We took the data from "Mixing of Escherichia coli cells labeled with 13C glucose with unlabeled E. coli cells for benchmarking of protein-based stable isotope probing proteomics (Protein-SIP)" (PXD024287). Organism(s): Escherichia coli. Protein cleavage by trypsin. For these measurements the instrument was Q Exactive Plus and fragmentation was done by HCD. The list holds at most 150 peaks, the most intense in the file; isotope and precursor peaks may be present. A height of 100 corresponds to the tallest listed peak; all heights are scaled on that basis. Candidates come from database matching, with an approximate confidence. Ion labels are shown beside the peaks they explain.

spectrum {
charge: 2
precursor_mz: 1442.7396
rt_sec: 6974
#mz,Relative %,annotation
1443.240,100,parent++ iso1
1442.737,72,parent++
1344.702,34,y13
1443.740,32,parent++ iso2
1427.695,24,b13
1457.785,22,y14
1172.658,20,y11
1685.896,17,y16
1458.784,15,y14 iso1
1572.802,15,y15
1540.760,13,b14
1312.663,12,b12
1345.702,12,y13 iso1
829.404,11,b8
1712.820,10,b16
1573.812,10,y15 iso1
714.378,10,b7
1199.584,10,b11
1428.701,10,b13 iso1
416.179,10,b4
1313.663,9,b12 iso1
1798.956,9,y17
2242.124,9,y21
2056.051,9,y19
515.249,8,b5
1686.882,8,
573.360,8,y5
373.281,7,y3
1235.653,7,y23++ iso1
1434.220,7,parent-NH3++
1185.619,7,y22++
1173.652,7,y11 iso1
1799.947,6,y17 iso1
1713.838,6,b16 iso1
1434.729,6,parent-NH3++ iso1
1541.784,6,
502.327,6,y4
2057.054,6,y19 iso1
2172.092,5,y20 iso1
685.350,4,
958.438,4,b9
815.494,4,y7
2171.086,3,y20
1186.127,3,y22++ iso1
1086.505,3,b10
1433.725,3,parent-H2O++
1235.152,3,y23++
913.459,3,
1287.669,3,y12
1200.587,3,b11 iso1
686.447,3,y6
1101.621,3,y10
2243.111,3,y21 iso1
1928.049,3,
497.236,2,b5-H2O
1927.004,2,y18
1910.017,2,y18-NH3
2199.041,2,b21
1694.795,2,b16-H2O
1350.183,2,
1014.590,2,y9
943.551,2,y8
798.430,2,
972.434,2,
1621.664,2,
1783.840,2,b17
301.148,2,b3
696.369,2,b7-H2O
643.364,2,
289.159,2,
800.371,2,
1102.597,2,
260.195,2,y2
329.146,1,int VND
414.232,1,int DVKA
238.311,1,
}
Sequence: SVNDVKADEQILDIGDASAQELAEILK
Reliability: very strong
Calculated monoisotopic mass: 2883.4713 Da | Matched intensity: 94% | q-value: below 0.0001 | Organism: Escherichia coli | Precursor neutral mass: 2883.465 Da | Residues whose order the peaks leave open: S1-N3, L26-K27